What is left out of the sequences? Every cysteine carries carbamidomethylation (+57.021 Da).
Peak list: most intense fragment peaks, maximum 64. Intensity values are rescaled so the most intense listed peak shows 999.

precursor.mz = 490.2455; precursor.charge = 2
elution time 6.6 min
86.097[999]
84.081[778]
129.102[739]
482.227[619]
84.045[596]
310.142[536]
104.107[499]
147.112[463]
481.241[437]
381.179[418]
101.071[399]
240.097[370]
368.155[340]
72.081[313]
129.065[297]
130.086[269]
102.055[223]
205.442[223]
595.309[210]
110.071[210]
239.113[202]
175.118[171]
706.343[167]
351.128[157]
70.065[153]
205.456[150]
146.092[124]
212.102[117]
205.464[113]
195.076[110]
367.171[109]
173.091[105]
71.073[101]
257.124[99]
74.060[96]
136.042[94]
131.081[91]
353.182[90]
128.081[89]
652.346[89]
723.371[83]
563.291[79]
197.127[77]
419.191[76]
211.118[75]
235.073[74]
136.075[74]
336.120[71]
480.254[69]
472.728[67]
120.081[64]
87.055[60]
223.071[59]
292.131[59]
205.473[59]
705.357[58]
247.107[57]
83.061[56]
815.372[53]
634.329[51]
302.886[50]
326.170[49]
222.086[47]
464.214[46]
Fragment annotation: {"147.11": "y1 +K", "310.14": "y2 +M(diox)", "381.18": "y3 +A", "482.23": "y4 +T", "595.31": "y5 +L", "723.37": "y6 +Q", "257.12": "b2 +QQ", "129.10": "y1-H2O", "130.09": "y1-NH3", "292.13": "y2-H2O", "464.21": "y4-H2O", "705.36": "y6-H2O", "706.34": "y6-NH3", "353.18": "y6-H2O++", "239.11": "b2-H2O", "240.10": "b2-NH3", "367.17": "b3-H2O", "368.16": "b3-NH3", "480.25": "b4-H2O", "815.37": "b7-H2O", "101.07": "a1", "481.24": "prec-H2O++", "173.09": "internal-TA", "235.07": "internal-AM(diox)", "336.12": "internal-TAM(diox)", "74.06": "immonium T", "84.05": "immonium Q-NH3", "84.08": "immonium K-NH3", "86.10": "immonium L/I"}
Ranked matches: {"QQQLTAM(diox)K": "90%"}
Mods: dioxidation on M7 | Molecular formula: C39H70N12O15S | Theoretical neutral mass: 978.4804 Da | Precursor mass error: -4.1 ppm | Matched intensity: 66% | Bond coverage: 6 of 7 | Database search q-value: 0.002 | Residues whose order the peaks leave open: none

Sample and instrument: Sample source (organism): Mus musculus. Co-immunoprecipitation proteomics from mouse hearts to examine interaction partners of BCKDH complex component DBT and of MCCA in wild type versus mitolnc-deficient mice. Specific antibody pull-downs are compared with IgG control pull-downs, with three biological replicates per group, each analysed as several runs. Experimental condition: genotype: wild type; treatment: anti-MCCA antibody pull-down. The proteins underwent trypsin digestion. Setup: Q Exactive, HCD.